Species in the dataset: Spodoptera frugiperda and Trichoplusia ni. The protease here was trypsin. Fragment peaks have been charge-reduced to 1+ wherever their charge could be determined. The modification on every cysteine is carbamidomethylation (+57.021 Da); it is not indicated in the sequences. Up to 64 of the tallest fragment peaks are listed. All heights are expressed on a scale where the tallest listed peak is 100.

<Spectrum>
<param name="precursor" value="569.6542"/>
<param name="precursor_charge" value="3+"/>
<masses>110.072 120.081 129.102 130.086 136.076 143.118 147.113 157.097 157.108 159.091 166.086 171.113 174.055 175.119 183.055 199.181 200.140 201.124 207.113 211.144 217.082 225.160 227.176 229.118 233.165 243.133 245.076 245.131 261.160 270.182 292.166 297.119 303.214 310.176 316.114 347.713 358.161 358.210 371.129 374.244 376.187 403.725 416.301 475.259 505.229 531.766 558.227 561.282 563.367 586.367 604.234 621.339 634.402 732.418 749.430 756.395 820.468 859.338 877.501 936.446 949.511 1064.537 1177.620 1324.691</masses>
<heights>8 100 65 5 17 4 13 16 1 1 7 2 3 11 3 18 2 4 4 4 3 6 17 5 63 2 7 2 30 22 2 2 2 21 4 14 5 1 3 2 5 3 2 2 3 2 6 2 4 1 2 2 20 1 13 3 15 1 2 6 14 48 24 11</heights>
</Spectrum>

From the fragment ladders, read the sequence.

The precursor m/z of 569.6542 at charge 3+ translates to a neutral mass of 1705.941 Da.

Starting from water plus a proton (19.018), the y series reads from the C-terminus:
y1 147.113: +128.095 = K
y2 303.214: +156.101 = R
y3 416.301: +113.087 = L/I
y4 563.367: +147.066 = F
y5 634.402: +71.035 = A
y6 749.430: +115.028 = D
y7 820.468: +71.038 = A
y8 949.511: +129.043 = E
y9 1064.537: +115.026 = D
y10 1177.620: +113.083 = L/I
y11 1324.691: +147.071 = F
MH+ exceeds the last y ion by 382.26, corresponding to residues not identified by this step

The b series is read from the N-terminus and starts from a proton (1.007):
b ion 157.097: +156.090 = possibly R, or G + V (order not shown)
b ion 270.182: +113.085 = L/I

The complement of y 1324.691 lies 113.08 from b 270.182: L/I

These steps get as far as {156.090}LLFLDEADAFLRK, leaving the gaps open. Leu and Ile weigh the same, so both are written L.

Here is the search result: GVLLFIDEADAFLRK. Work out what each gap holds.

156.090: GV, 156.090 by calculation
Its calculated mass is 1705.940 Da, and the precursor gives 1705.941.

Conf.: firm
What each peak is: y1 147.113, y2 303.214, y3 416.301, y4 563.367, y5 634.402, y6 749.430, y7 820.468, y8 949.511, y8(2+) 475.259, y9 1064.537, y10 1177.620, y11 1324.691, b2 157.097, b3 270.182, y1-NH3 130.086, y3-NH3(2+) 200.140, a2 129.102, int LL-CO 199.181, int ID-CO 201.124, int DE-CO 217.082, int LL 227.176, int ID 229.118, int LF-CO 233.165, int DE 245.076, int LF 261.160, int DEA 316.114, int IDE 358.161, int LLF 374.244, int FID 376.187, int FIDE 505.229, F immonium 120.081